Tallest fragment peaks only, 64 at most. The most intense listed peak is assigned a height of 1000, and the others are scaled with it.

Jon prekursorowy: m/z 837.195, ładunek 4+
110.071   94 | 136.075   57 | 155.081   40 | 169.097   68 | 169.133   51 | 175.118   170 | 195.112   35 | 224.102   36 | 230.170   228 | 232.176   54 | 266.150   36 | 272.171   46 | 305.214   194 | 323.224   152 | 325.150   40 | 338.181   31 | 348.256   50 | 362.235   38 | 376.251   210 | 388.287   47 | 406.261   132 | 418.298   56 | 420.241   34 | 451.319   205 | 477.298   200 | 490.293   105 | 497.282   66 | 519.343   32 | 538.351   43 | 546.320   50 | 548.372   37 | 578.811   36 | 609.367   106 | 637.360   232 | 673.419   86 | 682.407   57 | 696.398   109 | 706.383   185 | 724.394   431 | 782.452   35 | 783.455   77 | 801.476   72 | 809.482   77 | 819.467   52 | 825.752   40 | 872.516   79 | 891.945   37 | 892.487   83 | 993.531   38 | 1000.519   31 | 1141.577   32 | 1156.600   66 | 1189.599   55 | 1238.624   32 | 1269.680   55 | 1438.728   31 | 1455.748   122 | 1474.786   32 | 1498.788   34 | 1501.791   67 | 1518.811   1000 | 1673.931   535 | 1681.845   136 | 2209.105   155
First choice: (tmtpro)-TAPVQAPPAPVTETPEPAMPSGVYRPPGAR - 0.90
Modified residues: a TMTpro tag on the N-terminus | Formula: C143[13C]7H238N38[15N]2O44S | Protein match: Carnitine deficiency-associated gene expressed in ventricle 3 (Cdv3, A0A087WRM0) | Residues: 87-116 | Observed mass: 3344.751 Da
Peak assignments: y1 (175.118) | y5 (497.282) | y11²⁺ (578.811) | y14 (1455.748) | y16 (1681.845) | y17²⁺ (891.945) | y21 (2209.105) | b1 (406.261) | b2 (477.298) | b4 (673.419) | b5 (801.476) | b6 (872.516) | y14-NH3 (1438.728) | APP internal (266.150) | immonium Y (136.075) | tag ion (305.214)

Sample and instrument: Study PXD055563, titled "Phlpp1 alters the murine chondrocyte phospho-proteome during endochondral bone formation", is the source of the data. Origin (species): Mus musculus. Experimental condition: material: chondrocytes; extract: total protein (unenriched); fraction: 11. Proteolysis: trypsin. Acquisition was done on Orbitrap Fusion Lumos.